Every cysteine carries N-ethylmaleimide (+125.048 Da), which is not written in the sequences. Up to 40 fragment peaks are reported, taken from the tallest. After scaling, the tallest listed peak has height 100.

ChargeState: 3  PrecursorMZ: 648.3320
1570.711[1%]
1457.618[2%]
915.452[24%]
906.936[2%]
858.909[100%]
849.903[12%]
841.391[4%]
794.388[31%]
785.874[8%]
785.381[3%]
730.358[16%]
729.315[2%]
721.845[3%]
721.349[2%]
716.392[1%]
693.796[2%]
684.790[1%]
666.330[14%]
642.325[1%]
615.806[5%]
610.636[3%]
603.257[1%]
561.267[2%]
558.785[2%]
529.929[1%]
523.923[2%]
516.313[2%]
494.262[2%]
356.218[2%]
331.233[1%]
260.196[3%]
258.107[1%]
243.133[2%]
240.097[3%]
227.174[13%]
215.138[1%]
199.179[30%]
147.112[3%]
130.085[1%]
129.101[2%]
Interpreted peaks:
147.112 → y1 +K
260.196 → y2 +L
331.233 → y3 +A
516.313 → y5 +NA
716.392 → y7 +AE
494.262 → y9^2+ +RD
558.785 → y10^2+ +E
615.806 → y11^2+ +N
666.330 → y12^2+ +T
730.358 → y13^2+ +Q
794.388 → y14^2+ +Q
529.929 → y14^3+
858.909 → y15^2+ +E
915.452 → y16^2+ +L
610.636 → y16^3+
227.174 → b2 +LL
356.218 → b3 +E
129.101 → y1-H2O
130.085 → y1-NH3
721.349 → y13-H2O^2+
721.845 → y13-NH3^2+
785.381 → y14-H2O^2+
785.874 → y14-NH3^2+
849.903 → y15-H2O^2+
906.936 → y16-NH3^2+
199.179 → a2
642.325 → prec-H2O^3+
215.138 → internal LE-CO
240.097 → internal EQ-H2O
243.133 → internal LE
258.107 → internal EQ
Matches:
1) LLEQQTNERDAENAALK (confident)
Modifications: none; Monoisotopic mass: 1941.9756 Da; Explained intensity: 94%; Cleavages seen: 13 of 16; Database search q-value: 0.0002; Neutral mass: 1941.974 Da; Residues the ladder does not order: R9-D10, A11-E12, N13-A14

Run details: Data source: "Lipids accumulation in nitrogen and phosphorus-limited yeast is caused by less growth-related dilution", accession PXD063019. Organisms in this study: Yarrowia lipolytica and Rhodotorula toruloides. Experimental condition: strain: IFO0880; material: cells; method: label-free data-dependent acquisition, Orbitrap Fusion Lumos. For digestion, trypsin was used. Fragmentation mode: HCD.